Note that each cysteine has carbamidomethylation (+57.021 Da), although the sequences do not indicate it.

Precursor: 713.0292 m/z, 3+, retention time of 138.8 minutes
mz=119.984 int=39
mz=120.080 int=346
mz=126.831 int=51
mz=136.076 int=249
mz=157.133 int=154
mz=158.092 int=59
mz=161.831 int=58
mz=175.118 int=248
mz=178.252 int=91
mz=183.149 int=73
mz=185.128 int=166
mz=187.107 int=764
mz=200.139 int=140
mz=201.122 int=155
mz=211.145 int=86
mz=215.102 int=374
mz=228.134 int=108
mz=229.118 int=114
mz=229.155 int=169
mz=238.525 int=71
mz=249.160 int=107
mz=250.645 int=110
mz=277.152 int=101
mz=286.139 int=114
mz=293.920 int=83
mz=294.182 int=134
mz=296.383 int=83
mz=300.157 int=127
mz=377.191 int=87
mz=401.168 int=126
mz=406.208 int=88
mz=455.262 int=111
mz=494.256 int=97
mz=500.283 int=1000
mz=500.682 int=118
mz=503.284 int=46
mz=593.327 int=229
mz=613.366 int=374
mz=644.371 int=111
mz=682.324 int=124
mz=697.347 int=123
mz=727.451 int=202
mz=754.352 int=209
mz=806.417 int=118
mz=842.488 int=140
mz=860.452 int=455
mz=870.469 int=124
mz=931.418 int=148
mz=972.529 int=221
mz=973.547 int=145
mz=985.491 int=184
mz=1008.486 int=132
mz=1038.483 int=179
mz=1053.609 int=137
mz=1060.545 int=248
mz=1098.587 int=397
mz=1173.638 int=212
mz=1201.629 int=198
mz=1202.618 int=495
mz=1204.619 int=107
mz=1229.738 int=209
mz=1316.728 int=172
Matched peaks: 175.118 y1 +R, 500.283 y4 +PLD, 250.645 y4++, 613.366 y5 +L, 215.102 b2 +DV, 286.139 b3 +A, 401.168 b4 +D, 158.092 y1-NH3, 860.452 y14-NH3++, 187.107 a2, 300.157 internal ADI, 120.080 imm F, 136.076 imm Y
Peptide matches:
  DVADIFYLTEEDLLPLDR, probability 0.90
Mods: none
Calculated mass: 2136.0627 Da
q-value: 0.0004
Order taken from the database: D1-V2, I5-L13, P15-D17

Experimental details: The material is from Staphylococcus aureus. 100 µg protein reduced (DTT), alkylated (iodoacetamide), trypsin digested, C18 cleaned; 500 ng on 50 cm PepMap C18 nanoLC, 155 min gradient; Orbitrap Fusion Lumos DDA, HCD, MS1 120k, MS2 30k. Protease for the digest: trypsin. Spectra from Orbitrap Fusion Lumos.